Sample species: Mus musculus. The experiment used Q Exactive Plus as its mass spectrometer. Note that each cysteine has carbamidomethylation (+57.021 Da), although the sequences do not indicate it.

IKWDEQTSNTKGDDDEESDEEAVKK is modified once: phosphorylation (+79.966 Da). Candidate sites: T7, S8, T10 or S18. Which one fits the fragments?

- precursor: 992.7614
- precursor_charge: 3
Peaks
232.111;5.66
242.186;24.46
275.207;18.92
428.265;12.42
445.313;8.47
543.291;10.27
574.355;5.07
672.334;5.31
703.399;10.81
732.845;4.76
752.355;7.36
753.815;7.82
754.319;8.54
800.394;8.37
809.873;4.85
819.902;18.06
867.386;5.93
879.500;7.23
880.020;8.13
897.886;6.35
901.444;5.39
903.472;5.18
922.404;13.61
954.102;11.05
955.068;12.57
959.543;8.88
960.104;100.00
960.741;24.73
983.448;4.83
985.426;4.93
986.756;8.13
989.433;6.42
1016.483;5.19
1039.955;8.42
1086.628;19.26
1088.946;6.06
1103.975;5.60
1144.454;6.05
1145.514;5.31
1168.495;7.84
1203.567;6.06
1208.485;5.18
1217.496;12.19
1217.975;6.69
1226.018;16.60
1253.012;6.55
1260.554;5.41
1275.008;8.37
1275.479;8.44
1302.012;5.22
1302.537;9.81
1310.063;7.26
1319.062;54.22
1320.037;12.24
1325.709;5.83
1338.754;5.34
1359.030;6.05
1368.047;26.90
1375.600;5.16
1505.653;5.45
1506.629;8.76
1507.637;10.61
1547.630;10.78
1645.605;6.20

Position of the modification: S18. Written out: IKWDEQTSNTKGDDDEES(+79.97)DEEAVKK. With the modification on S18 there is a fit to b13++ at 752.355, b10+ at 1203.567 and y14+ at 1645.605; with it on T10 there is not. Fits S18, not S8: b13++ at 752.355, b10+ at 1203.567 and y14+ at 1645.605. b13++ at 752.355, b10+ at 1203.567 and y14+ at 1645.605 can be matched with the modification on S18, but not with it on T7.

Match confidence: 0.99
What each peak is: 960.104 (precursor-H3PO4+++); 1319.062 (y23-H3PO4++); 1368.047 (y23++); 242.186 (b2+); 275.207 (y2+); 1226.018 (y22-H3PO4++); 955.068 (y24+++); 428.265 (b3+); 1217.496 (y21++); 703.399 (y6+); 1547.630 (y14-H3PO4+); 543.291 (b4+); 1302.537 (b23-H3PO4++); 445.313 (y4+); 1039.955 (y19-H3PO4++); 1275.008 (y22++); 800.394 (b6+); 986.756 (precursor-H2O+++); 1168.495 (y21-H3PO4++); 752.355 (b13++); 1253.012 (b22-H3PO4++); 989.433 (y18-H3PO4++); 1645.605 (y14+); 1203.567 (b10+); 1088.946 (y19++); 1144.454 (y20-NH3++); 1359.030 (y23-H2O++); 867.386 (b15++); 1103.975 (y20-H3PO4++); 1260.554 (y11-H3PO4+); 901.444 (b7+); 672.334 (b5+); 1302.012 (b22++); 1016.483 (y9-H3PO4+); 1208.485 (y21-H2O++); 1375.600 (y12-H3PO4+); 574.355 (y5+); 985.426 (y8+); 809.873 (b14++)